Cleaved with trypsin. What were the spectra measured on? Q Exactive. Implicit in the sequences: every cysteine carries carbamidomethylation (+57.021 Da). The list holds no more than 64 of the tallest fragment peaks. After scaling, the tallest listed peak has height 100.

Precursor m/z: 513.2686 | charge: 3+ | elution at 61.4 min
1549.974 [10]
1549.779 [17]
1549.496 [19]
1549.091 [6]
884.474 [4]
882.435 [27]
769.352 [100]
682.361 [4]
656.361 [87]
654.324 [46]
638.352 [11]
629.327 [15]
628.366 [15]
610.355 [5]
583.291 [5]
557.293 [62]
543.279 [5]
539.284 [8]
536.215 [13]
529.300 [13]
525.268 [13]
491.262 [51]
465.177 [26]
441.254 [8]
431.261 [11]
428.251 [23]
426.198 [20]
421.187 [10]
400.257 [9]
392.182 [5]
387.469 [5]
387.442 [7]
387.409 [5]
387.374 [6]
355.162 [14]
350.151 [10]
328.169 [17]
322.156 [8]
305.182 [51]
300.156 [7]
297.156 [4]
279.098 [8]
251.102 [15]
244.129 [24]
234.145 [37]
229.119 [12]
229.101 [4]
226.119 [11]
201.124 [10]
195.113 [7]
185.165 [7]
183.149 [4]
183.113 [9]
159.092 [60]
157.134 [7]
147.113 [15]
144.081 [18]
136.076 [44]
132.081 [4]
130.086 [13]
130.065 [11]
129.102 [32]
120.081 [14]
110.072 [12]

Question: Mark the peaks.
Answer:
147.11 → y(1)+ +K
234.15 → y(2)+ +S
305.18 → y(3)+ +A
491.26 → y(4)+ +W
654.32 → y(5)+ +Y
769.35 → y(6)+ +D
882.44 → y(7)+ +L
244.13 → b(2)+ +KD
428.25 → b(4)+ +AI
557.29 → b(5)+ +E
656.36 → b(6)+ +V
884.47 → b(8)+ +LD
129.10 → y(1)-H2O+
130.09 → y(1)-NH3+
226.12 → b(2)-H2O+
297.16 → b(3)-H2O+
539.28 → b(5)-H2O+
638.35 → b(6)-H2O+
400.26 → a(4)+
529.30 → a(5)+
628.37 → a(6)+
201.12 → internal EV-CO
229.12 → internal EV
251.10 → internal DY-CO
279.10 → internal DY
300.16 → internal DAI
322.16 → internal YW-CO
350.15 → internal YW
392.18 → internal LDY
421.19 → internal YWA
465.18 → internal DYW
536.22 → internal DYWA
136.08 → Y immonium
159.09 → W immonium

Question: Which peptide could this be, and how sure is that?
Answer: KDAIEVLDYWASK (confident, 99%)

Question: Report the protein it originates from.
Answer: DUF2156 domain-containing protein (FUT82_09750, A0A0B7GVK1, Treponema phagedenis), residues 166 to 178.

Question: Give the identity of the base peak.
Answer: The ion y(6)+ gives the peak at m/z 769.352; it corresponds to the last 6 residues (DYWASK), charge 1+.